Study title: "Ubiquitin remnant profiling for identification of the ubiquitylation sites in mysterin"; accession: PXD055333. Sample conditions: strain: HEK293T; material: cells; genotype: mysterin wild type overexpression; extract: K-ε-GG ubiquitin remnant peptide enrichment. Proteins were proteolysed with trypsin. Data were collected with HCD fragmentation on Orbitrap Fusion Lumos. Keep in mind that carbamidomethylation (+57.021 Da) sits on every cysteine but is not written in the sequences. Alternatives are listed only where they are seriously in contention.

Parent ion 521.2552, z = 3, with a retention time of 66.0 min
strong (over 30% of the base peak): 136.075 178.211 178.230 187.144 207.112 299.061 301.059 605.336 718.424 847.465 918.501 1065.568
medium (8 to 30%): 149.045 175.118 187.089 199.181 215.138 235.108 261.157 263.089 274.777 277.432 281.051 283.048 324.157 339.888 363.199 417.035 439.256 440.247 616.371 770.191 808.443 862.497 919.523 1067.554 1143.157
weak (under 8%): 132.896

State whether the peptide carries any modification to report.
Yes, the peptide bears a diglycine remnant of ubiquitin on K9.

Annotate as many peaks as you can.
175.118 y1 +R, 363.199 y3 +ST, 605.336 y4 +K(gg), 718.424 y5 +L, 847.465 y6 +E, 918.501 y7 +A, 1065.568 y8 +F, 235.108 b2 +YA, 207.112 a2, 263.089 int(MM), 136.075 imm. Y

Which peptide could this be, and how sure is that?
YAMMFAELK(gg)STR
Probability correct: 0.99

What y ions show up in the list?
y1, y3, y4, y5, y6, y7 and y8.